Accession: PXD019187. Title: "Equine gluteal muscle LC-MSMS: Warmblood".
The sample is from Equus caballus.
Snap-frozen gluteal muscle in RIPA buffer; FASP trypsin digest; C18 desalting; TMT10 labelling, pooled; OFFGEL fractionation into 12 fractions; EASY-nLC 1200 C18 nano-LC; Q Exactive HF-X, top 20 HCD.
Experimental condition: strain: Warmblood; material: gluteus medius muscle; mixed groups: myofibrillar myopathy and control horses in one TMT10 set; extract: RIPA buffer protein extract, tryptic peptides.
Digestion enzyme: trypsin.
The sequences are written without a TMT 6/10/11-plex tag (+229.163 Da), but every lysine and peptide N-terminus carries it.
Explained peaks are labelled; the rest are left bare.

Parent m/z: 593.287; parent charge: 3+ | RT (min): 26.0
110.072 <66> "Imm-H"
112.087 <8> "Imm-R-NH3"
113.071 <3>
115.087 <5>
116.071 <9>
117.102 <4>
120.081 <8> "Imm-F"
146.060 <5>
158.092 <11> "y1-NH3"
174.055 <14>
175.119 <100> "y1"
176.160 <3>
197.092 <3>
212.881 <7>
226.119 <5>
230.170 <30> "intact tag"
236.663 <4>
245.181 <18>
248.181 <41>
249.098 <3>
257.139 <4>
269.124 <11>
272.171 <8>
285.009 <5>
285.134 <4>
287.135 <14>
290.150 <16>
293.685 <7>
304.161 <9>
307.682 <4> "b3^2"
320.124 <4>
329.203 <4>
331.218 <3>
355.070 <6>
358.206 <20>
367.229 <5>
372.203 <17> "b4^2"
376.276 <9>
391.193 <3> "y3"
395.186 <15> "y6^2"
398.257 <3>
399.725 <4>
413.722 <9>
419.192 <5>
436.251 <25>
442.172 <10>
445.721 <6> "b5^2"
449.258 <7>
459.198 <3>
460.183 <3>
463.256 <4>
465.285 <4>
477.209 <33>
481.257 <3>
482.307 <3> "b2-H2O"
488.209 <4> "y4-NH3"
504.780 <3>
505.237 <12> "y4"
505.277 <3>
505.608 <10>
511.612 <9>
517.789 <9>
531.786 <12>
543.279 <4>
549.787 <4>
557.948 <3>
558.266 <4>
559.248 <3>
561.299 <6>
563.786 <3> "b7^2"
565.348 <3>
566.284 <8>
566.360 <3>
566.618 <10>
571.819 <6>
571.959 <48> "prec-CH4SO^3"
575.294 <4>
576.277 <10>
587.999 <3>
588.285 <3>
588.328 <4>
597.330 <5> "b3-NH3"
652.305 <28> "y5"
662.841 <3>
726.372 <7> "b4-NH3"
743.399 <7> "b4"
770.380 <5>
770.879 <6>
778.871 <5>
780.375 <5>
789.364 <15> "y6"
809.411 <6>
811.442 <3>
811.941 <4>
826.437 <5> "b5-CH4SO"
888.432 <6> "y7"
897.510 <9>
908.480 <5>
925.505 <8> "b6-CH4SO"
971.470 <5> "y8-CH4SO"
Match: RNNEM[+15.9949]VHFNTDR (prob. 0.99)
Mods: oxidation on M5; Theoretical neutral mass: 1776.8529 Da; Intensity explained: 44%; Organism: Equus caballus